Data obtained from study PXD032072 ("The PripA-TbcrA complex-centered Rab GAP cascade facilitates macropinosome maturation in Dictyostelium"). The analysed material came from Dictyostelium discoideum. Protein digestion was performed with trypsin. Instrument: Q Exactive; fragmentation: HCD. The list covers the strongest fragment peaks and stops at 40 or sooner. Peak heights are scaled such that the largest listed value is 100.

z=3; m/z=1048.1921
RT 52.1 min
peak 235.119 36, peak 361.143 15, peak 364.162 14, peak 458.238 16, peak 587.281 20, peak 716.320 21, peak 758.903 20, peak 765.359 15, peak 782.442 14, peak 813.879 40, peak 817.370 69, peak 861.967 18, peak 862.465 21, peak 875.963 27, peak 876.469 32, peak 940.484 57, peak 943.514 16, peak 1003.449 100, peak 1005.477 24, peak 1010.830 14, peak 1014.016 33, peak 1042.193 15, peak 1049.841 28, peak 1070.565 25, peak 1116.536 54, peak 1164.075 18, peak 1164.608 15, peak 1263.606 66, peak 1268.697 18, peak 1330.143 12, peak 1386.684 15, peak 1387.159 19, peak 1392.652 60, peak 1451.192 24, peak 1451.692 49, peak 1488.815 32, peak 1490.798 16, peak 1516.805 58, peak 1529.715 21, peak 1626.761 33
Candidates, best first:
- IKELESSRPVETFPHEFLWTEEVN[Ammonia-loss]SR: fair
Precursor neutral mass: 3141.554 Da
Peak identities:
  235.12 internal PH
  364.16 internal PHE
  458.24 y4
  587.28 y5
  716.32 y6
  758.90 b13²⁺
  765.36 y12²⁺
  813.88 y13²⁺
  817.37 y7
  875.96 b15²⁺
  876.47 b15²⁺ isotope
  940.48 b16²⁺
  943.51 b8
  1003.45 y8
  1014.02 b17²⁺
  1042.19 precursor-H2O³⁺
  1070.57 b18²⁺
  1116.54 y9
  1263.61 y10
  1268.70 b11
  1330.14 y22²⁺
  1386.68 y23²⁺
  1392.65 y11
  1451.19 y24²⁺
  1451.69 y24²⁺ isotope
  1488.82 a13
  1516.81 b13
  1529.72 y12
  1626.76 y13